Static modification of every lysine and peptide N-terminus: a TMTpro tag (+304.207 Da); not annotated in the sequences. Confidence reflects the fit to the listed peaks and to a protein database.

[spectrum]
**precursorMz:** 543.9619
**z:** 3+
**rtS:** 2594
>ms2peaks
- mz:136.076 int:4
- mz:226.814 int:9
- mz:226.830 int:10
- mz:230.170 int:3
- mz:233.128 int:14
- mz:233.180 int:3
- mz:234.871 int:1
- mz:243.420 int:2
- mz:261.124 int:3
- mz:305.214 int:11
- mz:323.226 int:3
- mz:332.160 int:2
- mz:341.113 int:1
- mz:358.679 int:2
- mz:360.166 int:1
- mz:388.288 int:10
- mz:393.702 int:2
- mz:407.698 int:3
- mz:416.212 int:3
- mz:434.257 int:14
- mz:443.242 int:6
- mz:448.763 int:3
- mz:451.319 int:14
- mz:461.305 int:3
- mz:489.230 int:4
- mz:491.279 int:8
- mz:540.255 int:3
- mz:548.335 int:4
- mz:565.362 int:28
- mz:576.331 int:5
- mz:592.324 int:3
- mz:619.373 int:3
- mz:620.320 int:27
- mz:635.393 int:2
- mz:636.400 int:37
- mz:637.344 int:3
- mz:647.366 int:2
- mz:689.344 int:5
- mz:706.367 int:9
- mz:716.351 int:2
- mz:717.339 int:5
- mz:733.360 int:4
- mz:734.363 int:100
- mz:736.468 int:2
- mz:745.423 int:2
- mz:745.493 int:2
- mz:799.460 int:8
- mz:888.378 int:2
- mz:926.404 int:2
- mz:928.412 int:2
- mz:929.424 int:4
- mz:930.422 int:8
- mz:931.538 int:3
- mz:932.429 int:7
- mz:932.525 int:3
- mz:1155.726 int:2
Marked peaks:
136.076: immonium Y
233.128: internal PY-CO
261.124: internal PY
305.214: intact tag
332.160: internal PYA
434.257: b1
448.763: y5++
451.319: y1
491.279: b2
548.335: y2-NH3
565.362: y2
592.324: a3
619.373: y3-NH3
620.320: b3
636.400: y3
706.367: a4
716.351: b4-H2O
717.339: b4-NH3
734.363: b4
799.460: y4
What it could be:
#1 EGENPYANK | 99%
Modifications: only the fixed ones
Theoretical neutral mass: 1628.8655 Da
Mass error: -1.0 ppm
Measured neutral mass: 1628.864 Da
Residues the ladder does not order: none

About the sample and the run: Digestion was done with trypsin. The instrument used was Orbitrap Fusion Lumos.